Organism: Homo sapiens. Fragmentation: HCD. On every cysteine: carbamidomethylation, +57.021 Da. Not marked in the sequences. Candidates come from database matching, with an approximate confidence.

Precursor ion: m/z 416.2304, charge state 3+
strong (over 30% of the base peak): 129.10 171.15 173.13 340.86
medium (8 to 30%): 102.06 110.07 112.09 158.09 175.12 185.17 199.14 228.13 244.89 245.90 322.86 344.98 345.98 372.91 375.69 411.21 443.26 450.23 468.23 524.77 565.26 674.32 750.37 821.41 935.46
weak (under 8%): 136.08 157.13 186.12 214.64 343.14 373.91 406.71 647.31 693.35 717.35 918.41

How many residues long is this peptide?
Residue count: 12.

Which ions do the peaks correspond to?
175.12 is y1 | 450.23 is y4 | 565.26 is y5 | 693.35 is y6 | 750.37 is y7 | 375.69 is y7^2 | 821.41 is y8 | 411.21 is y8^2 | 935.46 is y9 | 468.23 is y9^2 | 524.77 is y10^2 | 199.14 is b2 | 158.09 is y1-NH3 | 918.41 is y9-NH3 | 171.15 is a2 | 186.12 is internal GK | 228.13 is internal IN | 112.09 is Imm-R-NH3

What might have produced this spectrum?
VVINAGKDSTSR, probability 0.99

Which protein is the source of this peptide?
Protein MENT (MENT, Q9BUN1), residues 111 to 122.

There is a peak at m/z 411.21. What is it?
Identity of m/z 411.21: y8^2 - the last 8 residues (AGKDSTSR), charge 2+.

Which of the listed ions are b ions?
b2.

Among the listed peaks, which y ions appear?
y1, y4, y5, y6, y7, y8, y9 and y10.